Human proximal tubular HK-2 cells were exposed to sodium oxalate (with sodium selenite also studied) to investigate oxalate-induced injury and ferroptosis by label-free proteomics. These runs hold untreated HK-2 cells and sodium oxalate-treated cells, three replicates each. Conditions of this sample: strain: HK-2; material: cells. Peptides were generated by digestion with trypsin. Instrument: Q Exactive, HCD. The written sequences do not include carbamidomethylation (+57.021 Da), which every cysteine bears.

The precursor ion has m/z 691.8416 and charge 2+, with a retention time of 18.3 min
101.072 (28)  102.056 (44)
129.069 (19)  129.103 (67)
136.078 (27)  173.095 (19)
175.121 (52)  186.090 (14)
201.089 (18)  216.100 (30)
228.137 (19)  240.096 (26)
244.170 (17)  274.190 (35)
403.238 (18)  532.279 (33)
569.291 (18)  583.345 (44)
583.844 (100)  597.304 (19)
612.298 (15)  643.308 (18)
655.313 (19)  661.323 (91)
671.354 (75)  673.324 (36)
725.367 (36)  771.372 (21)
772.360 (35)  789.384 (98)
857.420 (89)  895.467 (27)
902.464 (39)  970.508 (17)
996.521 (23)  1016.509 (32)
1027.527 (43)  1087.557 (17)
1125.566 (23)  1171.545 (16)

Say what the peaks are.
175.121 is y(1)+; 597.304 is y(5)+; 725.367 is y(6)+; 895.467 is y(8)+; 996.521 is y(9)+; 1125.566 is y(10)+; 240.096 is b(2)-H2O+; 102.056 is a(1)+; 101.072 is imm Q; 136.078 is imm Y

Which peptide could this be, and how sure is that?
{"EQETGIQTGYTR": "99%"}

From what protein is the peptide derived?
Pyruvate dehydrogenase phosphatase regulatory subunit, mitochondrial (PDPR, Q8NCN5), residues 113 to 124.